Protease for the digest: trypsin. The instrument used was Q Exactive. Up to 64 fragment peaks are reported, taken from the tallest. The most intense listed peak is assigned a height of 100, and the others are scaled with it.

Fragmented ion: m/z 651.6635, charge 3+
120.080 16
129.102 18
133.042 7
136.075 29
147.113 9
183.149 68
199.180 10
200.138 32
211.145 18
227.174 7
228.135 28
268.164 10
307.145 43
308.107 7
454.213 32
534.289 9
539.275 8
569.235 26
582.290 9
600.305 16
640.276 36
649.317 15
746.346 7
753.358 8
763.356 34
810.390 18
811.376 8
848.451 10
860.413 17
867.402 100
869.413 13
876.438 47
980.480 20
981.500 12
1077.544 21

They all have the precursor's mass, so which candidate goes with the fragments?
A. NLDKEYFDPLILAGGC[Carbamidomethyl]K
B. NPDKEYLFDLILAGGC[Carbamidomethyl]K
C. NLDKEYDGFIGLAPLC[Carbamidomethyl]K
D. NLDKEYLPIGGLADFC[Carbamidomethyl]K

Answer: D
Matched b and y ions by option: 5 for A, 3 for B, 5 for C and 15 for D.

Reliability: 99%
Fragment ions:
147.113 y1
307.145 y2
454.213 y3
569.235 y4
640.276 y5
753.358 y6
810.390 y7
867.402 y8
980.480 y9
1077.544 y10
539.275 y10^2
228.135 b2
600.305 b5
763.356 b6
876.438 b7
129.102 y1-18
582.290 b5-18
746.346 b6-17
200.138 a2
848.451 a7
183.149 internal-LP-28
211.145 internal-LP
268.164 internal-PIG
308.107 internal-FC[Carbamidomethyl]
534.289 internal-KEYL
120.080 Imm-F
133.042 Imm-C(cam)
136.075 Imm-Y